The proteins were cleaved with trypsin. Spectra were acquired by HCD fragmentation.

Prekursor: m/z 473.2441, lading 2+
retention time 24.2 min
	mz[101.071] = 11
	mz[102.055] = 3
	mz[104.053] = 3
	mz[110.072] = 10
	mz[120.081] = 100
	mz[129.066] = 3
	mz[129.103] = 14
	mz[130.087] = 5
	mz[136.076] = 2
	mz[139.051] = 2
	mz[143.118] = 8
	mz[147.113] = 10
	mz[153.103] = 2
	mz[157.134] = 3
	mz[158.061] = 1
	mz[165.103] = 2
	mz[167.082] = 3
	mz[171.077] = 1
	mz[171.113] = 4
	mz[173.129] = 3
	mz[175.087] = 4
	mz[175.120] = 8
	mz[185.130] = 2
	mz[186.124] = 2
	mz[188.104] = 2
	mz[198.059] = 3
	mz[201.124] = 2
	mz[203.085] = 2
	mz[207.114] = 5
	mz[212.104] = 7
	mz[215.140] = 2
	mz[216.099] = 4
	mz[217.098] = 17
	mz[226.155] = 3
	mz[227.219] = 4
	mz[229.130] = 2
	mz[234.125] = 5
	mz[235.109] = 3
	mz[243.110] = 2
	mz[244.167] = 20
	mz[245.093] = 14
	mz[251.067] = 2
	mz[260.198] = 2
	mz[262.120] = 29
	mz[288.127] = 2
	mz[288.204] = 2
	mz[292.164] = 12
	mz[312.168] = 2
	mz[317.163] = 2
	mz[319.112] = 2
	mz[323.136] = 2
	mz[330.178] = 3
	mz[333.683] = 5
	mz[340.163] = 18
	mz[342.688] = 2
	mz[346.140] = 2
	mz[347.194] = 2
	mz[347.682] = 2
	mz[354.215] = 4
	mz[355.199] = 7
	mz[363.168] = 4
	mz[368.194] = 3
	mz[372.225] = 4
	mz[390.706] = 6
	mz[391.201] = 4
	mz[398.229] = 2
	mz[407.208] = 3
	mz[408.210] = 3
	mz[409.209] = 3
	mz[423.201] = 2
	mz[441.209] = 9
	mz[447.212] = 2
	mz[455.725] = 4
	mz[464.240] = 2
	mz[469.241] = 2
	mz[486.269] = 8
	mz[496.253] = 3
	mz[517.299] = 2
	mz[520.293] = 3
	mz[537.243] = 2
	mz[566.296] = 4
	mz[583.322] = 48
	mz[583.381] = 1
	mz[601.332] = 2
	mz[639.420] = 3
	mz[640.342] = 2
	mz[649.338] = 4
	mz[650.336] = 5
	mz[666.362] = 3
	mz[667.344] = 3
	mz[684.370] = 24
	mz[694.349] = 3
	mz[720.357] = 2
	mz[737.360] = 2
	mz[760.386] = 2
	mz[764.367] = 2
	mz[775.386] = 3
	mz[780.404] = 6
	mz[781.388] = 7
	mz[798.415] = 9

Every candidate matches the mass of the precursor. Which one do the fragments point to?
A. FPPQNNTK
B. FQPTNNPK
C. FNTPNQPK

C, that is, FNTPNQPK.

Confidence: high
Fragment assignments:
y1 147.113
y2 244.167
y3 372.225
y4 486.269
y5 583.322
y5(2+) 292.164
y6 684.370
y6(2+) 342.688
y7 798.415
b2 262.120
b3 363.168
y1-H2O 129.103
y1-NH3 130.087
y2-H2O 226.155
y3-H2O 354.215
y3-NH3 355.199
y4-NH3 469.241
y5-NH3 566.296
y6-H2O 666.362
y6-NH3 667.344
y6-H2O(2+) 333.683
y7-H2O 780.404
y7-NH3 781.388
y7-H2O(2+) 390.706
y7-NH3(2+) 391.201
b2-NH3 245.093
b3-NH3 346.140
a2 234.125
p-H2O(2+) 464.240
NT-CO internal 188.104
PN internal 212.104
NT internal 216.099
NQ internal 243.110
PNQ internal 340.163
TPNQ internal 441.209
imm Q 101.071
imm F 120.081